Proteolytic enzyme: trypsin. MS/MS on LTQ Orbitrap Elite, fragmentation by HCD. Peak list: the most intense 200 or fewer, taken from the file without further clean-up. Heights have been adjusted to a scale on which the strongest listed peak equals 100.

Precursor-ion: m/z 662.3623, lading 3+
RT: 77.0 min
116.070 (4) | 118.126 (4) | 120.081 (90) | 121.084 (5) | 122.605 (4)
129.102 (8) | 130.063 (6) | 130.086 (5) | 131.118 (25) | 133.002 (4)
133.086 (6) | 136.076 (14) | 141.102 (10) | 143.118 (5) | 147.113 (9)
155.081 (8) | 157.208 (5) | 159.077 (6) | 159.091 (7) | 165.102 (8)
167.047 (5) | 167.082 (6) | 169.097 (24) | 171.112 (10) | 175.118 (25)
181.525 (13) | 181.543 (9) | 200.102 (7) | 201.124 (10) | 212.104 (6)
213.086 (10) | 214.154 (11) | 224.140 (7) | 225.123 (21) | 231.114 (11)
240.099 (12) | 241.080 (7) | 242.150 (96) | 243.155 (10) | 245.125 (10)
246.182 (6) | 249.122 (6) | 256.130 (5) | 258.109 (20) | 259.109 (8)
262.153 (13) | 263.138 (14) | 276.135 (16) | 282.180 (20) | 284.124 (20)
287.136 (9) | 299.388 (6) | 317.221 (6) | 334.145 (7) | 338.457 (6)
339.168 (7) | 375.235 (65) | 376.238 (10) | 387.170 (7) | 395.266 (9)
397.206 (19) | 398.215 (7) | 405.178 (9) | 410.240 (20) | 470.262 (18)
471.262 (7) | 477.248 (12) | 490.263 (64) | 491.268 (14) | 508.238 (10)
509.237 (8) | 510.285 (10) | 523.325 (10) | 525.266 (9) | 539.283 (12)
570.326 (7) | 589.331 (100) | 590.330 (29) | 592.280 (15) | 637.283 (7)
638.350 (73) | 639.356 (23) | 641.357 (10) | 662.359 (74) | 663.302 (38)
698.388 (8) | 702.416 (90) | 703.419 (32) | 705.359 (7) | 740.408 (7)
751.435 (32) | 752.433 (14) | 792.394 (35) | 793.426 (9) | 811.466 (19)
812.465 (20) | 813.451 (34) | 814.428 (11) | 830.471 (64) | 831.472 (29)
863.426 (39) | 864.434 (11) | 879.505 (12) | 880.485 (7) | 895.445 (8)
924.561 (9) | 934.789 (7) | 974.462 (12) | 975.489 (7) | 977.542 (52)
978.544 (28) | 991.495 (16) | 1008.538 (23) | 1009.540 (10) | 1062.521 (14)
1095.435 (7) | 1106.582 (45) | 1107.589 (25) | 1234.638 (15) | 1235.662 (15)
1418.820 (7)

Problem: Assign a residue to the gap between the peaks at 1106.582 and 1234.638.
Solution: The residue mass of glutamine (Q) is 128.059, which matches the gap of 128.056.

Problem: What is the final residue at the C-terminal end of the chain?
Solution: Residue: arginine (R).

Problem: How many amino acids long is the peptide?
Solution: 17 residues in total.

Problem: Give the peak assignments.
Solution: Imm-F 120.081 | Imm-F+i 121.084 | int. PA-CO 141.102 | int. PA 169.097 | y1 175.118 | int. LS 201.124 | int. DP 213.086 | a2 214.154 | b2-H2O 224.140 | b2-NH3 225.123 | int. QE-H2O 240.099 | b2 242.150 | b2+i 243.155 | y2-NH3 245.125 | int. QE 258.109 | y2 262.153 | int. FQ 276.135 | int. PAL 282.180 | int. DPA 284.124 | y3 375.235 | y3+i 376.238 | int. IDPA 397.206 | int. QEF 405.178 | int. PALQ 410.240 | b4 470.262 | b4+i 471.262 | y4 490.263 | y4+i 491.268 | int. PALQE 539.283 | y5 589.331 | y5+i 590.330 | b6 638.350 | b6+i 639.356 | parent^3 662.359 | y6 702.416 | y6+i 703.419 | b7 751.435 | b7+i 752.433 | y7-H2O 812.465 | y7-NH3 813.451 | y7 830.471 | y7+i 831.472 | y8 977.542 | y8+i 978.544 | b9 1008.538 | b9+i 1009.540 | y9 1106.582 | y9+i 1107.589 | y10 1234.638

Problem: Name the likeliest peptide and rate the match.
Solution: LQIDPALQEFQLVDLSR
Confidence: 99%

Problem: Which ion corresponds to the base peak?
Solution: The peak at m/z 589.331 comes from y5, that is, the last 5 residues (VDLSR), charge 1+.